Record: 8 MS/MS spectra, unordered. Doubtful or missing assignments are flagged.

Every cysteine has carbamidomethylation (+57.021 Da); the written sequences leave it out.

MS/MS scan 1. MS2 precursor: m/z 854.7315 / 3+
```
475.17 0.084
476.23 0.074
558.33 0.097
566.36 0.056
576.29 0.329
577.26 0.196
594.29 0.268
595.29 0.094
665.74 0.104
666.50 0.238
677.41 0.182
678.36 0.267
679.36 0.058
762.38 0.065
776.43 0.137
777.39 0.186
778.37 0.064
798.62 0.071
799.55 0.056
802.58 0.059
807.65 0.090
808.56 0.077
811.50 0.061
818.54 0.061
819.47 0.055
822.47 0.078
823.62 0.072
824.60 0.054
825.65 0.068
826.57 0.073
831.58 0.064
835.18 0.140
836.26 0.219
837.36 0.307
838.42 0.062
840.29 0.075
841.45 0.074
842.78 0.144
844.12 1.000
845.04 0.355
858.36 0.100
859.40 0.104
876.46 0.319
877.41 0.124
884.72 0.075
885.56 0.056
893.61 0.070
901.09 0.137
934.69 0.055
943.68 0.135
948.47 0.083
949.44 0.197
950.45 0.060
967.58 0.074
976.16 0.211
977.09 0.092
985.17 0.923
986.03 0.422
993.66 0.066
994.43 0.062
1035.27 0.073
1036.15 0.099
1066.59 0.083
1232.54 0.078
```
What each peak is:
y4+: 475.17
y5+ +T: 576.29
y6+ +T: 677.41
y7+ +V: 776.43
y9+ +TA: 948.47
y17++: 844.12
y18++ +N: 901.09
y20++ +PA: 985.17
y21++ +Y: 1066.59
b5+: 594.29
b7+ +PA: 762.38
b8+ +N: 876.46
b12+: 1232.54
b19++: 943.68
y5-H2O+: 558.33
y20-H2O++: 976.16
b8-NH3+: 859.40
a5+: 566.36
y13++ or b13++: 665.74
b17++ or b8-H2O+: 858.36
b5+ iso1: 595.29
b8+ iso1: 877.41
Best match: VTETYPANPN[Deamidated]GSPDGITAVTTENGR (weak) / VTETYPANPNGSPDGITAVTTEN[Deamidated]GR (very weak)
Positional isomers that this scan does not fully resolve.

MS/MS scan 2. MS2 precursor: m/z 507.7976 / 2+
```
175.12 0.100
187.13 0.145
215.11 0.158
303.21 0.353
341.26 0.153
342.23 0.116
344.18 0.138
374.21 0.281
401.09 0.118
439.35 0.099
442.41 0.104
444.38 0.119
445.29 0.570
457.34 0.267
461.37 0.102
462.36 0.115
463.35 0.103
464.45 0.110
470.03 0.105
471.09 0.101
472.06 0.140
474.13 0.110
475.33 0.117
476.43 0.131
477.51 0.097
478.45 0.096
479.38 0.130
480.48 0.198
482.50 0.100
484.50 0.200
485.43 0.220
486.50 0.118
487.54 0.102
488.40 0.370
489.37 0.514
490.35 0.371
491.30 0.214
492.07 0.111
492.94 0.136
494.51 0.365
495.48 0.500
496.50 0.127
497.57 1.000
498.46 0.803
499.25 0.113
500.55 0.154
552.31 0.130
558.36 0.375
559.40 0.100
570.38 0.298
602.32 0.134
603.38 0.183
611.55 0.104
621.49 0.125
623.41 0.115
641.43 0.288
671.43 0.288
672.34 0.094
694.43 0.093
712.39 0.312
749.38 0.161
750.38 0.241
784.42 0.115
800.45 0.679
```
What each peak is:
y1+ +R: 175.12
y3+ +GA: 303.21
y4+ +A: 374.21
y5+ +A: 445.29
y6+ +L: 558.36
y7+ +L: 671.43
y8+ +Q[Deamidated]: 800.45
b2+ +TL: 215.11
b3+ +Q[Deamidated]: 344.18
b5+ +LL: 570.38
b6+ +A: 641.43
b7+ +A: 712.39
b4-H2O+: 439.35
b6-H2O+: 623.41
b7-H2O+: 694.43
a2+: 187.13
b4+ or y9++: 457.34
y6+ iso1: 559.40
y7+ iso1: 672.34
Best match: TLQ[Deamidated]LLAAGAR (very strong)
Monoisotopic mass: 1013.5869 Da

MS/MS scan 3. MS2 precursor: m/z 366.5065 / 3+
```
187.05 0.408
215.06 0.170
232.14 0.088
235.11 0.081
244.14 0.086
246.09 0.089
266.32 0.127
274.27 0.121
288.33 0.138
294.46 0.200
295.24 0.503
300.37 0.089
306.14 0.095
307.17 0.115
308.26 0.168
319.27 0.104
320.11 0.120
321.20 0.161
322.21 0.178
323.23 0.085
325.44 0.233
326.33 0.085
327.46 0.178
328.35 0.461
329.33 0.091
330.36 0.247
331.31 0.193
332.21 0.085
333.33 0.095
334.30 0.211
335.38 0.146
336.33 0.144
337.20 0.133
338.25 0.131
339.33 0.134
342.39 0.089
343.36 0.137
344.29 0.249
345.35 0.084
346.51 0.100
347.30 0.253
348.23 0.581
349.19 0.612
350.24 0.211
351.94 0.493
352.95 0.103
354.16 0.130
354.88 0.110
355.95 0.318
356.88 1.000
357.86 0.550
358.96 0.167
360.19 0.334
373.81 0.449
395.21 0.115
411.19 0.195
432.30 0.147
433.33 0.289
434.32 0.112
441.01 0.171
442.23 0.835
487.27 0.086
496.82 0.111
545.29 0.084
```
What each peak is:
y2+ +GR: 232.14
y3+ +Y: 395.21
y5++ +TH[Oxidation]: 325.44
y6++ +P: 373.81
y7++ +H: 442.23
y7+++: 295.24
y8+++ +V: 328.35
b2+ +DV: 215.06
a2+: 187.05
b6++ or b3+: 351.94
Best match: DVHPTH[Oxidation]YGR (very weak) / DVHP[Oxidation]THYGR (very weak)
Positional isomers that this scan does not fully resolve.

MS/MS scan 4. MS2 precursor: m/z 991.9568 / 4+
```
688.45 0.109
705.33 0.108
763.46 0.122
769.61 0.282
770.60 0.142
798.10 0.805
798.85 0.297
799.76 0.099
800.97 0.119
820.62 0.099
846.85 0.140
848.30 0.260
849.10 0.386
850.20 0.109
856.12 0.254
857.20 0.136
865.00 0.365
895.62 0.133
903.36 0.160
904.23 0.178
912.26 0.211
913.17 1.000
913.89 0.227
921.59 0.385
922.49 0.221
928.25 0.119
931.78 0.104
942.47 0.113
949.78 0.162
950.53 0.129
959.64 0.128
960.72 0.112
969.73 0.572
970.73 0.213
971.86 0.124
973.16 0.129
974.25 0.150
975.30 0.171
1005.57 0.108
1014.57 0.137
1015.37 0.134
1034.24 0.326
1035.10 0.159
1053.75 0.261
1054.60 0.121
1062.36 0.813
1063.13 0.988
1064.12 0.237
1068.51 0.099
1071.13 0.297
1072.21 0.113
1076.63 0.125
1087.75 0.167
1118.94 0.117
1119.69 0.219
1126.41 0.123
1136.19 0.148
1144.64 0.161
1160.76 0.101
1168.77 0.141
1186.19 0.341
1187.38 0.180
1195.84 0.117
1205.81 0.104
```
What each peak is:
y15++: 798.10
y18++ +LET: 969.73
y19++ +E: 1034.24
b7+: 705.33
b19++: 921.59
b21++ +GE: 1014.57
b22++ +L: 1071.13
b24++ +ET: 1186.19
y20++ or b22-H2O++: 1062.36
Best match: SVNSM[Oxidation]GLGMM[Dioxidation]GGGSLDDALGELETGSADAVVVLENDLHR (very weak) / SVNSM[Oxidation]GLGM[Dioxidation]MGGGSLDDALGELETGSADAVVVLENDLHR (very weak)
Positional isomers that this scan does not fully resolve.

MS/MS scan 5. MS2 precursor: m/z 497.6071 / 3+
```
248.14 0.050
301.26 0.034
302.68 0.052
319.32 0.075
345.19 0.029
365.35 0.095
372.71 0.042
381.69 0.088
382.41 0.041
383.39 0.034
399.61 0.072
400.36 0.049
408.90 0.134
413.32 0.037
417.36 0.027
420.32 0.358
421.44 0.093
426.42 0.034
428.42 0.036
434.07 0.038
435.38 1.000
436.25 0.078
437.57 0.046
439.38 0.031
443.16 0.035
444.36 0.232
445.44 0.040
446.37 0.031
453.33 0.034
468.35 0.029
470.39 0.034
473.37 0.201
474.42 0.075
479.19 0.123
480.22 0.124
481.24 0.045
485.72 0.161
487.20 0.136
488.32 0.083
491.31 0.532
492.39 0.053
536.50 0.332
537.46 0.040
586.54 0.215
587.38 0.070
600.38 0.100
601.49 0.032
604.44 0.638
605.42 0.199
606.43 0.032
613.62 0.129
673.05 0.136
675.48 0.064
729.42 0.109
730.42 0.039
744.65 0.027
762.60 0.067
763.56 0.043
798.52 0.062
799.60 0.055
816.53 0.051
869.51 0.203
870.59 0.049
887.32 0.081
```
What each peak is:
y2+ +TK: 248.14
y3+ +A: 319.32
y4+ +T: 420.32
y5+ +A: 491.31
y6+ +L: 604.44
y7+ +A: 675.48
y8+ +S: 762.60
y8++: 381.69
b4+: 487.20
b5+ +L: 600.38
b6+ +E: 729.42
b6++: 365.35
b7+ +S: 816.53
b7++: 408.90
b8++ +A: 444.36
b10++ +LA: 536.50
b13++ +TAT: 673.05
y3-H2O+: 301.26
y5-H2O+: 473.37
b8-H2O+: 869.51
b8-H2O++: 435.38
b12-H2O++: 613.62
y4+ iso1: 421.44
y5-H2O+ iso1: 474.42
y5+ iso1: 492.39
b5+ iso1: 601.49
y6+ iso1: 605.42
b6+ iso1: 730.42
y8+ iso1: 763.56
b8-H2O+ iso1: 870.59
Best match: [Delta:H(2)C(2)]-IFEALESALATATK (moderate)

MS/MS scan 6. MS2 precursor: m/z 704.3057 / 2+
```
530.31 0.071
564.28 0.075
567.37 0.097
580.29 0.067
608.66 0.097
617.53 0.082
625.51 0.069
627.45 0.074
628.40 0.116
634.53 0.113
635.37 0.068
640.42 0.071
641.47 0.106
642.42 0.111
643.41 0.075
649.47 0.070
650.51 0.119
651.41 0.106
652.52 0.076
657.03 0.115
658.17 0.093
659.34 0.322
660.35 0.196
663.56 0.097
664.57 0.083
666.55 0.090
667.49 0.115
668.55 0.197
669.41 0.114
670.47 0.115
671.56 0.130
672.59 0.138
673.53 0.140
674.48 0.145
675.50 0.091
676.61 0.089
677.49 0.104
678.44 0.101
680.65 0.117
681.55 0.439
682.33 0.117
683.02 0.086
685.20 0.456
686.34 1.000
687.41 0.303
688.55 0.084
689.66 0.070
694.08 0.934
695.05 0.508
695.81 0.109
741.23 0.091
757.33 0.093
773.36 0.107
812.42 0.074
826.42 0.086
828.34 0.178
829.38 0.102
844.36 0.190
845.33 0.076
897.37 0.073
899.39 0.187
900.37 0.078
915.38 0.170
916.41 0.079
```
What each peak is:
y4+: 530.31
y5+ +E: 659.34
y6+ +N: 773.36
y7+ +A: 844.36
y8+ +A: 915.38
b5+: 564.28
y8-H2O+: 897.37
y7+ iso1: 845.33
y8+ iso1: 916.41
Best match: YSELAANEGYM[Dioxidation]K (weak)

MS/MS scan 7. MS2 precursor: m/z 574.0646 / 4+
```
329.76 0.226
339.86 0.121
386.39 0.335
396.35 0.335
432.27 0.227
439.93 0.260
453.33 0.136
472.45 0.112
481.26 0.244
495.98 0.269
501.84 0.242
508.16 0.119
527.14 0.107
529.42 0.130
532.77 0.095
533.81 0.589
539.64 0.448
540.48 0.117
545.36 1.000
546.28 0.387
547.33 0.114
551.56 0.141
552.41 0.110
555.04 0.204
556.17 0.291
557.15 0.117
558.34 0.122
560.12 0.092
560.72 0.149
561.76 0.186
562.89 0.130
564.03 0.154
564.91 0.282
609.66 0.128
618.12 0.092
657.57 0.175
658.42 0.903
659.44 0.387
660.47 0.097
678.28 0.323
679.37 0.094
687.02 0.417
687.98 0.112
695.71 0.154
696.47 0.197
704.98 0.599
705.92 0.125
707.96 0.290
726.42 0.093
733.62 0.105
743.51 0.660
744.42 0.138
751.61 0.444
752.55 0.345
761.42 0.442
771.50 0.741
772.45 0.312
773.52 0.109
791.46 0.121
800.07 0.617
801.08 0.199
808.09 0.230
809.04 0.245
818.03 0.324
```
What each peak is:
y4+: 432.27
y5+ +I: 545.36
y6+ +L: 658.42
y7+ +L: 771.50
y12++: 657.57
y13++ +T: 707.96
y14++ +S: 751.61
y15++ +L: 808.09
b4+: 453.33
b6+ +PQ: 678.28
b6++: 339.86
b7+ +L: 791.46
b7++: 396.35
b8++ +S: 439.93
b10++ +TE: 555.04
b13++ +DNA: 704.98
b14++ +L: 761.42
b15++ +L: 818.03
y5+ iso1: 546.28
y6+ iso1: 659.44
b6+ iso1: 679.37
y7+ iso1: 772.45
Best match: HTITPQLSTEDNALLLIDLGK selected as M+1 (strong)
Monoisotopic mass: 2291.2373 Da

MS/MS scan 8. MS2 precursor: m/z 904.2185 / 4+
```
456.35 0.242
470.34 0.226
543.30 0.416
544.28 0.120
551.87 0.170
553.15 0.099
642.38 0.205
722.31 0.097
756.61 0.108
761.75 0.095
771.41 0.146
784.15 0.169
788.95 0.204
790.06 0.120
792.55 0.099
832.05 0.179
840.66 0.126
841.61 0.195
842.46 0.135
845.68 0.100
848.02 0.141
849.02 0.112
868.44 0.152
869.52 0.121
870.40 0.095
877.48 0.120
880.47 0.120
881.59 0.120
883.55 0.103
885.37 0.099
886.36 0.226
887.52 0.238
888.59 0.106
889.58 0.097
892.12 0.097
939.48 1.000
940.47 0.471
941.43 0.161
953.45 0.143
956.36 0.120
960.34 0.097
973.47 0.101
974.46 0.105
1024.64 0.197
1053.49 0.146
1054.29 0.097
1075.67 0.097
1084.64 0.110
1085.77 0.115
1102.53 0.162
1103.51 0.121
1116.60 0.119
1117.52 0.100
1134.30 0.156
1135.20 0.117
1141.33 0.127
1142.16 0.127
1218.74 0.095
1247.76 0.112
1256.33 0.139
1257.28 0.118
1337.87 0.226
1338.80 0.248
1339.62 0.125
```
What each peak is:
y4+: 456.35
y5+ +S: 543.30
y6+ +V: 642.38
y7+ +E: 771.41
y8+ +A: 842.46
y9+ +P: 939.48
y10+ +Y: 1102.53
b22-H2O++: 1247.76
y5+ iso1: 544.28
y9+ iso1: 940.47
y10+ iso1: 1103.51
Best match: IVTEIFEEVAEAHLIQ[Deamidated]PTFITEYPAEVSPLAR (weak)

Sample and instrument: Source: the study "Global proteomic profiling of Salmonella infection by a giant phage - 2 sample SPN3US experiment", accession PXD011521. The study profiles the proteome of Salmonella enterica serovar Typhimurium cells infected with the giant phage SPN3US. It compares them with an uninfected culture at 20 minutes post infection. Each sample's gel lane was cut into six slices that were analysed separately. Protease used: trypsin. Recorded on LTQ Orbitrap Velos. The fragment scans are low resolution (about ±0.5 m/z).